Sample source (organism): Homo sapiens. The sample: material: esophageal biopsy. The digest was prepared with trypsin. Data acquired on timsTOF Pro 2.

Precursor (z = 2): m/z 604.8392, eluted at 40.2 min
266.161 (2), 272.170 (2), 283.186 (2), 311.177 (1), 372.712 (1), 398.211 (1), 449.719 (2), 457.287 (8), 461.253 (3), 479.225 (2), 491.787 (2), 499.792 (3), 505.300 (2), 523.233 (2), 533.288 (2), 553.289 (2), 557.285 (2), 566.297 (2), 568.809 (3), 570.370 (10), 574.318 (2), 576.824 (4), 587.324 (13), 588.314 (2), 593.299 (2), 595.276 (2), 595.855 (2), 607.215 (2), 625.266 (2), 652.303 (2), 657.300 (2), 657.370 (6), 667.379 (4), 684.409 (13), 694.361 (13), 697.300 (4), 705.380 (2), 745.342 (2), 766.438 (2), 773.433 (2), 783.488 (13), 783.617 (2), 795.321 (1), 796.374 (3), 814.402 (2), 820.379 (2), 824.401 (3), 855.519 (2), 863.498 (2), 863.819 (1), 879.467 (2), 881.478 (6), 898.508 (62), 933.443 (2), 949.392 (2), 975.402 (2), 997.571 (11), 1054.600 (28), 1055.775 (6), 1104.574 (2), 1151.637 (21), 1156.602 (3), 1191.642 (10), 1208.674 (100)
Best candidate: GPGVDVNLKGPR
How sure: confident, 99%
Other candidates: -
Modified residues: none
Formula: C52H89N17O16
Bond coverage: 9 of 11
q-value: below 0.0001
Source protein: Neuroblast differentiation-associated protein AHNAK (AHNAK, Q09666)
Location: 5435-5446
Observed mass: 1207.664 Da
Residues the ladder does not order: K9-G10, P11-R12
Fragment assignments:
272.17: y2
457.29: y4
570.37: y5
684.41: y6
783.49: y7
898.51: y8
997.57: y9
1054.60: y10
1151.64: y11
311.18: b4
667.38: y6-NH3
881.48: y8-NH3
1208.67: prec